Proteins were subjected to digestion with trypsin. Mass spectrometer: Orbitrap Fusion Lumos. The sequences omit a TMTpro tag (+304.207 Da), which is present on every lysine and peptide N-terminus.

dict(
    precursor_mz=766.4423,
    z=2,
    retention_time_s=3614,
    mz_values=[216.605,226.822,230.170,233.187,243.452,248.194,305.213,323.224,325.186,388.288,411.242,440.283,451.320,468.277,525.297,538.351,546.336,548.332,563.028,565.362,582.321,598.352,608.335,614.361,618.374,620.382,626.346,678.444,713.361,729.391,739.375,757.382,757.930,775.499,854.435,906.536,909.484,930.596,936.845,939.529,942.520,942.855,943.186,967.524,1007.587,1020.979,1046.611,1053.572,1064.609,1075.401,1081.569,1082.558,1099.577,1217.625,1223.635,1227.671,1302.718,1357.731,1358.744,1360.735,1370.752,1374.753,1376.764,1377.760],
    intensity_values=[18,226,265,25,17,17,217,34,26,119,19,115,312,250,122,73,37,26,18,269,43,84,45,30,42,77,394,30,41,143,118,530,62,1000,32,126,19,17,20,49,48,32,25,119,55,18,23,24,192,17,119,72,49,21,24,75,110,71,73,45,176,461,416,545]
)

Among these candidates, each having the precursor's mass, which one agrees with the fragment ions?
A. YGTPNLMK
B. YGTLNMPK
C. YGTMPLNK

Candidate C: YGTMPLNK.

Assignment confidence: 0.99
Fragment assignments: [(451.320, "y1 +K"), (565.362, "y2 +N"), (678.444, "y3 +L"), (775.499, "y4 +P"), (906.536, "y5 +M"), (1007.587, "y6 +T"), (1064.609, "y7 +G"), (468.277, "b1 +Y"), (525.297, "b2 +G"), (626.346, "b3 +T"), (757.382, "b4 +M"), (854.435, "b5 +P"), (967.524, "b6 +L"), (1081.569, "b7 +N"), (548.332, "y2-NH3"), (608.335, "b3-H2O"), (739.375, "b4-H2O"), (440.283, "a1"), (598.352, "a3"), (729.391, "a4"), (939.529, "a6"), (1053.572, "a7"), (757.930, "precursor-NH3++"), (325.186, "int(PLN)"), (305.213, "cleaved tag")]